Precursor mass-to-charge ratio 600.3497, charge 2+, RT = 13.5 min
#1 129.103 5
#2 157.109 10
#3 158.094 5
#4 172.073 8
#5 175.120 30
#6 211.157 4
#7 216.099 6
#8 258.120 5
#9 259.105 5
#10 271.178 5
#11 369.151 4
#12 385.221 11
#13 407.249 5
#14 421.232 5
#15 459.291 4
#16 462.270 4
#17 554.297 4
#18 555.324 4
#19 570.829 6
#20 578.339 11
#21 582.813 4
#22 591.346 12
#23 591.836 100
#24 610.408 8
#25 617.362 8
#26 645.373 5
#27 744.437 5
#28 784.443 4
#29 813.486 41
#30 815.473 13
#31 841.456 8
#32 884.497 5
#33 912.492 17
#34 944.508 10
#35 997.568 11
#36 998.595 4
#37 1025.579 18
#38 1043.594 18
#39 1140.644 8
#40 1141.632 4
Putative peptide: RVEAVTGAGALR
Estimated confidence: very high, 99%
Mods: none
Formula: C50H90N18O16
Calculated mass: 1198.6782 Da
Precursor mass error: +5.5 ppm
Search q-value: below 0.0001
Protein: Alanine--tRNA ligase (alaS, A0A1M6ID53)
Protein positions: 694-705
Measured neutral mass: 1198.685 Da
Ion assignments:
157.109 y1-H2O+
158.094 y1-NH3+
175.120 y1+
271.178 y2-NH3+
385.221 b3+
421.232 b9++
555.324 b5+
591.346 prec-H2O++
591.836 prec-NH3++
645.373 y7+
744.437 y8+
784.443 b8+
815.473 y9+
841.456 b9+
884.497 a10+
912.492 b10+
944.508 y10+
1025.579 b11+
1043.594 y11+

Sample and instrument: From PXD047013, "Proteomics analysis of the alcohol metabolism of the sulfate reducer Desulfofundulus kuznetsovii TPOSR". The analysed material came from Desulfofundulus sp. TPOSR. Conditions of this sample: strain: TPOSR (DSM 110707); genome: GCF_011393055.1; material: cells; treatment: lactate (20 mM) as electron donor; time: mid-exponential phase. Protease for the digest: trypsin. Spectra were acquired by HCD fragmentation; the instrument was Orbitrap Exploris 480.